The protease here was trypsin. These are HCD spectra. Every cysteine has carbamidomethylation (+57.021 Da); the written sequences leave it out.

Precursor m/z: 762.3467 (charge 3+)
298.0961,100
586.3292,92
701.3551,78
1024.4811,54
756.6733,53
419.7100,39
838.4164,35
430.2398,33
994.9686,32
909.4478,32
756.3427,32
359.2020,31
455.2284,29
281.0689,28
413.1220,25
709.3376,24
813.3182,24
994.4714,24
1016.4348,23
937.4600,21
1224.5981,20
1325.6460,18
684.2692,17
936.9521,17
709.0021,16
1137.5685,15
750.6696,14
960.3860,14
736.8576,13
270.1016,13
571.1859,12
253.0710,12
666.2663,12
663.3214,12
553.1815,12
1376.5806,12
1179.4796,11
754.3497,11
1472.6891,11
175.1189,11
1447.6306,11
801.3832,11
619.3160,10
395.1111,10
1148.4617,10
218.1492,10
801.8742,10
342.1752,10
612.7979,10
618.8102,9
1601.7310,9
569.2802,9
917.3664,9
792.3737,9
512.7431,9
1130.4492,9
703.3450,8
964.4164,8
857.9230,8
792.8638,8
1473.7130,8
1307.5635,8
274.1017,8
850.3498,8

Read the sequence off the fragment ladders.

At charge 3+, a precursor m/z of 762.3467 gives a neutral mass of 2284.018 Da.

Starting from water plus a proton (19.018), the y series reads from the C-terminus:
y1 175.1189: +156.1011 = R
y3 359.2020: +184.0831 = possibly P + S (order not shown)
y4 430.2398: +71.0378 = A
y? 586.3292: +156.0894 = possibly R, or G + V (order not shown)
y? 701.3551: +115.0259 = perhaps D
y? 838.4164: +137.0613 = H
y? 909.4478: +71.0314 = A
y? 1024.4811: +115.0333 = D
y? 1137.5685: +113.0874 = L/I
y? 1224.5981: +87.0296 = S
y? 1325.6460: +101.0479 = T
Interval from the last y ion to the full peptide (MH+): 959.38 = a gap, not read here

With a proton (1.007) as the starting point, the b ladder from the N-terminus reads:
b2 298.0961: +297.0888 = possibly C(+57.02) + H (order not shown)
b3 413.1220: +115.0259 = D
b5 571.1859: +158.0639 = possibly A + S, or G + T (order not shown)
b6 684.2692: +113.0833 = L/I
b7 813.3182: +129.0490 = E
b8 960.3860: +147.0678 = F
b10 1148.4617: +188.0757 = possibly G + M, or S + T (order not shown)
b12 1376.5806: +228.1189 = possibly D + L/I, or E + V (order not shown)
b13 1447.6306: +71.0500 = A

What the steps support is [297.0888]D[158.0639]LEFTSLDAH[115.0259][156.0894]A[184.0831]R; they leave the rest open. Leu and Ile weigh the same, so both are written L.

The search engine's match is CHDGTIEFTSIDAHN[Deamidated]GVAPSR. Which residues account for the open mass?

C[Carbamidomethyl]H accounts for the 297.0888 gap (calc. 297.090).
GT accounts for the 158.0639 gap (calc. 158.069).
N[Deamidated] accounts for the 115.0259 gap (calc. 115.027).
GV accounts for the 156.0894 gap (calc. 156.090).
PS accounts for the 184.0831 gap (calc. 184.085).
The peptide's calculated mass is 2284.018 Da.

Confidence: 99%
Explained peaks:
298.0961,b2
586.3292,y6
701.3551,y7
1024.4811,y10
756.6733,precursor-NH3 3+
419.7100,y8 2+
838.4164,y8
430.2398,y4
994.9686,y19 2+ 13C
909.4478,y9
756.3427,precursor-H2O 3+
359.2020,y3
455.2284,y9 2+
413.1220,b3
709.3376,y20 3+ 13C
813.3182,b7
994.4714,y19 2+
937.4600,y18 2+ 13C
1224.5981,y12
1325.6460,y13
684.2692,b6
936.9521,y18 2+
709.0021,y20 3+
1137.5685,y11
960.3860,b8
736.8576,y14 2+
270.1016,a2
571.1859,b5
666.2663,b6-H2O
663.3214,y13 2+
553.1815,b5-H2O
1376.5806,b12
1472.6891,y14
175.1189,y1
1447.6306,b13
801.3832,y15 2+
395.1111,b3-H2O
1148.4617,b10
342.1752,y3-NH3
612.7979,y12 2+
1601.7310,y15
569.2802,y11 2+
792.3737,y15-H2O 2+
512.7431,y10 2+
1130.4492,b10-H2O
857.9230,y16 2+
792.8638,y15-NH3 2+
274.1017,internal-DGT
850.3498,b15 2+